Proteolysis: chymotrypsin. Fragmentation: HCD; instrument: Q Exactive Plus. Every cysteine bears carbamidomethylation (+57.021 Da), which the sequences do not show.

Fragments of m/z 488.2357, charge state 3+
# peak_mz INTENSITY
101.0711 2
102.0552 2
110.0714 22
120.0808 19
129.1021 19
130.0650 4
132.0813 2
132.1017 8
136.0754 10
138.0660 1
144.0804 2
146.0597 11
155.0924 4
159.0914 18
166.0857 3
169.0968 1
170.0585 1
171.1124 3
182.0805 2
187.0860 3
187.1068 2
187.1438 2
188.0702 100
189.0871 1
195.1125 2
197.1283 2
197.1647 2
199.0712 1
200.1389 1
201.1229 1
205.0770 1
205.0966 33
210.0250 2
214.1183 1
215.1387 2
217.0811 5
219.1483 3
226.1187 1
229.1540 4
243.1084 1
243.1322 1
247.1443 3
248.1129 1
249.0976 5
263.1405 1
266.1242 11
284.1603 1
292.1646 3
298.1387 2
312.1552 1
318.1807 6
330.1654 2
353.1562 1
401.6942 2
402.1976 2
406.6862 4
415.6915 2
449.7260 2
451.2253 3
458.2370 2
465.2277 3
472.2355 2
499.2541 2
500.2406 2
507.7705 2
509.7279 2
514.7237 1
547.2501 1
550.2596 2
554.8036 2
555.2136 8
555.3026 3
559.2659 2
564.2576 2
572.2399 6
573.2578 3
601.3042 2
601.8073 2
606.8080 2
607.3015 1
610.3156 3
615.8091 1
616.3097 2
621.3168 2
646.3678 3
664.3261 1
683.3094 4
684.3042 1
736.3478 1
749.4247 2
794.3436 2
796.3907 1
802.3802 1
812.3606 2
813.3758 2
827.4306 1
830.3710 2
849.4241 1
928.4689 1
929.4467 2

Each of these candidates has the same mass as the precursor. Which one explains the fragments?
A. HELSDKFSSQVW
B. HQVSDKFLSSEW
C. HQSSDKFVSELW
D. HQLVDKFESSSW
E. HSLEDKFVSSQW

C, namely HQSSDKFVSELW. Matched b and y ion counts: 1 for A, 2 for B, 11 for C, 3 for D and 1 for E.

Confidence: 0.99
Matched peaks: {"205.0966": "y1", "110.0714": "imm. H", "120.0808": "imm. F", "159.0914": "imm. W", "266.1242": "b2", "555.2136": "b5", "318.1807": "y2", "249.0976": "b2-NH3", "683.3094": "b6", "406.6862": "b7-H2O++", "573.2578": "b10++", "187.0860": "y1-H2O", "465.2277": "b8++", "812.3606": "b7-H2O", "102.0552": "imm. E", "330.1654": "internal SEL", "415.6915": "b7++", "564.2576": "b10-H2O++", "929.4467": "b8", "101.0711": "imm. Q", "830.3710": "b7", "353.1562": "b3", "312.1552": "internal SEL-H2O", "248.1129": "b2-H2O", "802.3802": "a7"}